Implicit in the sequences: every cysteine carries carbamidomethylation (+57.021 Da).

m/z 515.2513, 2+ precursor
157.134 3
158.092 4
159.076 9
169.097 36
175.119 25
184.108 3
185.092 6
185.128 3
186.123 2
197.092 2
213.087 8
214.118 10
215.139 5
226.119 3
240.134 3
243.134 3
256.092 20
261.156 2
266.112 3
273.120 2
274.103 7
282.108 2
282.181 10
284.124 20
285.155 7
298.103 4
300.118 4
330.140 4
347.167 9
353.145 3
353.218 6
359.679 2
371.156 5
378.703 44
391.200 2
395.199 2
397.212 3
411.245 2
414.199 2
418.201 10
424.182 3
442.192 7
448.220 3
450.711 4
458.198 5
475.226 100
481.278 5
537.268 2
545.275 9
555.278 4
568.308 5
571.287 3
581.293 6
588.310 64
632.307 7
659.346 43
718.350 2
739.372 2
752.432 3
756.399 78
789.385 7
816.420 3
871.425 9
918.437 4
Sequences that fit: {"ASDPALGAGDR": "99%"}
PTMs: none | Chemical formula: C41H68N14O17 | Calculated monoisotopic mass: 1028.4887 Da | Mass error: -0.6 ppm | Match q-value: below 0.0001 | From protein: Ribonuclease R (rnr, Q5LN82) | Position in protein: 105-115 | Order not fixed by the main ion series: A1-S2, G9-D10
Fragment ions: 157.134 [internal AL-CO] | 158.092 [y1-NH3] | 159.076 [b2] | 169.097 [internal PA] | 175.119 [y1] | 185.092 [internal DP-CO] | 185.128 [internal AL] | 213.087 [internal DP] | 256.092 [b3-H2O] | 273.120 [y2-NH3] | 274.103 [b3] | 282.108 [internal SDP-H2O] | 282.181 [internal PAL] | 284.124 [internal DPA] | 300.118 [internal SDP] | 330.140 [y3-NH3] | 347.167 [y3] | 353.145 [b4-H2O] | 371.156 [b4] | 378.703 [y8 2+] | 414.199 [a5] | 418.201 [y4] | 424.182 [b5-H2O] | 442.192 [b5] | 458.198 [y5-NH3] | 475.226 [y5] | 537.268 [b6-H2O] | 555.278 [b6] | 571.287 [y6-NH3] | 588.310 [y6] | 659.346 [y7] | 739.372 [y8-NH3] | 756.399 [y8] | 871.425 [y9]

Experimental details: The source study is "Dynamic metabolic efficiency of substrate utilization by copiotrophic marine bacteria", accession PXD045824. The study's record names Alteromonas macleodii and Ruegeria pomeroyi DSS-3. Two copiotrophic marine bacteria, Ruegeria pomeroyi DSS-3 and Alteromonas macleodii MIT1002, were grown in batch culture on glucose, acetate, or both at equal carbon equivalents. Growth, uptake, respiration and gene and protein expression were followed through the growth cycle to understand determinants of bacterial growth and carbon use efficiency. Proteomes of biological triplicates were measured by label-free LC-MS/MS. Protein extracts, tryptic digest; trap and C18 Reprosil-Gold nanoLC column, 190 min formic acid/acetonitrile gradient; Orbitrap Fusion, orbitrap MS1 at 240000 resolution, data-dependent ion-trap MS/MS, label-free. Recorded for this sample: strain: DSS-3; material: cells; medium: acetate. Cleaved with trypsin. The peptides were measured on Orbitrap Fusion.